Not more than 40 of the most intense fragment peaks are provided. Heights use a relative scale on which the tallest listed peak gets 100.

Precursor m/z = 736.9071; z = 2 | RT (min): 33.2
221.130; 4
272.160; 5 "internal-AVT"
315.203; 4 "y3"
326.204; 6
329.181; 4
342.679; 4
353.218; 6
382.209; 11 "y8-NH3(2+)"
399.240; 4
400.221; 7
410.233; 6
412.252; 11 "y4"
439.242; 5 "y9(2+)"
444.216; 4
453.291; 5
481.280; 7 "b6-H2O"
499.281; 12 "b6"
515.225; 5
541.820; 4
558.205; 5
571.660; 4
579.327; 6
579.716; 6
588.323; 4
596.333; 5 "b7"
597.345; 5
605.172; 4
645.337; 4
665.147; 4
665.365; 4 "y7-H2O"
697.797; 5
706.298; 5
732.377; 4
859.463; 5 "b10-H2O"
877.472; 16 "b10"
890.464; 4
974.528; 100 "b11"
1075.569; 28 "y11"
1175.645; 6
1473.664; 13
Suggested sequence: VGAAVTPPPSPSPPAK
Probability: 90%
Next best: none
Mods: none | Monoisotopic mass: 1471.8035 Da | Bond coverage: 7 of 15 | Source protein: Low-density lipoprotein receptor-related protein 2 (LRP2, F1N6H1) | Location: 4603-4618 | Species: Bos taurus

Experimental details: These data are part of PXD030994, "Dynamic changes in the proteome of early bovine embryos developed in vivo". The sample analysed here came from Bos taurus. Sample details: strain: Holstein (donor dams); material: pooled embryos; setting: developed in vivo; time: blastocyst. Digestion: trypsin. MS used: timsTOF Pro.